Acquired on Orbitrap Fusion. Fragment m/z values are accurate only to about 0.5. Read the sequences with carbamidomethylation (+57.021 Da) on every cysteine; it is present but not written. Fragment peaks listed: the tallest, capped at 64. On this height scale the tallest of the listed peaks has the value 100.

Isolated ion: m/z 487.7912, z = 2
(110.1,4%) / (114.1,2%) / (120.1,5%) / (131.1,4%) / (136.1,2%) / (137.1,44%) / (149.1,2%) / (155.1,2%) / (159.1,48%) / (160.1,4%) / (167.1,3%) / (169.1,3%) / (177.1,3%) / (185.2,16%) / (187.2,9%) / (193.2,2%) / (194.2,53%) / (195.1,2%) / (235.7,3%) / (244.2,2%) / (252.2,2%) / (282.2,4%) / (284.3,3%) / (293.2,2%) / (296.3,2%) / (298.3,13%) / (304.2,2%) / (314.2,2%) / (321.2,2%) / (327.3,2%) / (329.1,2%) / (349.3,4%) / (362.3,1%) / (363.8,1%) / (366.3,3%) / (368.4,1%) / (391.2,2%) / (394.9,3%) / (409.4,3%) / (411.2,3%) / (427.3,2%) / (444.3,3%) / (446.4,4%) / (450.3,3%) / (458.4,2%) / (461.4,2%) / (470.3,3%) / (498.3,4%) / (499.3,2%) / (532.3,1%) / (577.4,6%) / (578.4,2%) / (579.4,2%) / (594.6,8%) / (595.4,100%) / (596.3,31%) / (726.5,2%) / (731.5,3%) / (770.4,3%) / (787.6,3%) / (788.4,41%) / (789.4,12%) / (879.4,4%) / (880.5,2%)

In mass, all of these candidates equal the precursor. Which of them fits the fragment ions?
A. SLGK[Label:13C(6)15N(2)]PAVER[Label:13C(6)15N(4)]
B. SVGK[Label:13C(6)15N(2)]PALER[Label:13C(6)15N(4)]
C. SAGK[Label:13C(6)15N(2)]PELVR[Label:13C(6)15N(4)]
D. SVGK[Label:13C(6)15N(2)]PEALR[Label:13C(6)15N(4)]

SVGK[Label:13C(6)15N(2)]PALER[Label:13C(6)15N(4)], option B. The matched b and y ions number 4 for A, 13 for B, 5 for C and 11 for D.

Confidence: secure, 99%
Fragment annotation: 159.1 a2, 167.1 y1-H2O, 169.1 b2-H2O, 185.2 y1, 187.2 b2, 244.2 b3, 296.3 y2-H2O, 298.3 y5++, 314.2 y2, 362.3 b4-H2O, 366.3 y6++, 427.3 y3, 444.3 y8++, 498.3 y4, 499.3 y4 M+1, 577.4 y5-H2O, 595.4 y5, 596.3 y5 M+1, 731.5 y6, 770.4 y7-H2O, 788.4 y7, 789.4 y7 M+1